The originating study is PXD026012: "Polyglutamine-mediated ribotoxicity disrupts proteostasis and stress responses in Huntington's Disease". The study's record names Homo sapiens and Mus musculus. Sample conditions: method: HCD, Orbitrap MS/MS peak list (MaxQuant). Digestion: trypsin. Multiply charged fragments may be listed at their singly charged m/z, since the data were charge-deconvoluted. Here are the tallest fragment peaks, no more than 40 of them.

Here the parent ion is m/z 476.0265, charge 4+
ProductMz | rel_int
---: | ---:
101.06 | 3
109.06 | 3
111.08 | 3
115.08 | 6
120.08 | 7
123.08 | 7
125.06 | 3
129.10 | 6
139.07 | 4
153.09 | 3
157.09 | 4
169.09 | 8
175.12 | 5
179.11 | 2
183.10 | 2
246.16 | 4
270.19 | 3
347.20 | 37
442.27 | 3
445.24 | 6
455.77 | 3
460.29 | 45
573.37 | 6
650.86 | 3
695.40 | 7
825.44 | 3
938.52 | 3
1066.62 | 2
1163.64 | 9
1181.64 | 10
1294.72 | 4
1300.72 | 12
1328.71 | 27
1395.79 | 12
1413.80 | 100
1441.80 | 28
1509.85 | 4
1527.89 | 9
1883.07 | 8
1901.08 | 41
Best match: HLSPRRPLSPGKDITAR - 0.90
Calculated mass: 1900.0755 Da; Error: +0.7 ppm; Bonds covered: 4 of 16; Protein match: Transcription factor HIVEP2 (Hivep2, Q3UHF7); Species: Mus musculus; Stretches of unproven order: H1-D13
Peak annotations:
175.12  y1
246.16  y2
347.20  y3
442.27  y4-18
460.29  y4
1181.64  b11-17
1413.80  a13
1441.80  b13
1901.08  precursor